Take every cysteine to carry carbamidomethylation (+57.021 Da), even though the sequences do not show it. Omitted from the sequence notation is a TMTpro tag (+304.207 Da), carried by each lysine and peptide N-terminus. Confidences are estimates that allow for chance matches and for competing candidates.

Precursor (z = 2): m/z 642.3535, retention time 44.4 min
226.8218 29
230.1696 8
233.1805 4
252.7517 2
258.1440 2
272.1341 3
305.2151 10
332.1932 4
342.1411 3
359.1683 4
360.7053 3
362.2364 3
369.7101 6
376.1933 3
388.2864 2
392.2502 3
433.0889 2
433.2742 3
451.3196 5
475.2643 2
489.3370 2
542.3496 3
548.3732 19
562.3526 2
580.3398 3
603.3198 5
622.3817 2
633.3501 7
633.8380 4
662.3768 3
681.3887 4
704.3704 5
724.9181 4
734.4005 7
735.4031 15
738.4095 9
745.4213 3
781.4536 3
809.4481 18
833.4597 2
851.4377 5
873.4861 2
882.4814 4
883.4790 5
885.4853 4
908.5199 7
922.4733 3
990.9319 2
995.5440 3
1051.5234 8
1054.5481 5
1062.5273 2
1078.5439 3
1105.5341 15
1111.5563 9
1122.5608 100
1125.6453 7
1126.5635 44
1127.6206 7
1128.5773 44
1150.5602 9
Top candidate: GAFTGAVSNR
P(correct): 99%
Next best: none found
PTMs: only the fixed ones
Molecular formula: C49[13C]7H91N15[15N]2O17
Theoretical neutral mass: 1282.6954 Da
Error: -2.3 ppm
Explained intensity: 20%
Observed mass: 1282.692 Da
Residues whose order the peaks leave open: N9-R10
Assigned peaks: 272.1341 y2-NH3, 305.2151 intact tag, 359.1683 y3-NH3, 362.2364 b1, 376.1933 y3, 433.2742 b2, 475.2643 y4, 580.3398 b3, 603.3198 y6, 633.3501 precursor-H2O++, 633.8380 precursor-NH3++, 681.3887 b4, 704.3704 y7, 738.4095 b5, 781.4536 a6, 809.4481 b6, 851.4377 y8, 908.5199 b7, 922.4733 y9, 995.5440 b8

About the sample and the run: Protease used: trypsin. Tandem mass spectra were obtained on Orbitrap Fusion Lumos.